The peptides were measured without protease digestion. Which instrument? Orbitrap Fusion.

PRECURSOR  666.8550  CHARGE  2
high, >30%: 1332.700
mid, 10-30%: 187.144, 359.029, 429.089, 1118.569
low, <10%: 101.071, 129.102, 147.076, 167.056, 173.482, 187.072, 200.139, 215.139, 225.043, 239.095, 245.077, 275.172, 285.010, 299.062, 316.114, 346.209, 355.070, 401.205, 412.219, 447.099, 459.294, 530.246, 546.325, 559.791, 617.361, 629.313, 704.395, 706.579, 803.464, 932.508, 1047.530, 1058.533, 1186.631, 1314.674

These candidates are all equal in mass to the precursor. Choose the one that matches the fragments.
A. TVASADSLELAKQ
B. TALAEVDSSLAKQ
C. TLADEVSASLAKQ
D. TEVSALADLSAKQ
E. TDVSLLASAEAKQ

Option C.

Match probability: 0.99
Assignments: 101.071 [immonium Q], 147.076 [y1], 187.144 [a2], 215.139 [b2], 275.172 [y2], 316.114 [int(ADE)], 346.209 [y3], 401.205 [b4], 459.294 [y4], 530.246 [b5], 546.325 [y5], 559.791 [y11++], 617.361 [y6], 629.313 [b6], 704.395 [y7], 803.464 [y8], 932.508 [y9], 1047.530 [y10], 1058.533 [b11], 1118.569 [y11], 1186.631 [b12], 1332.700 [p]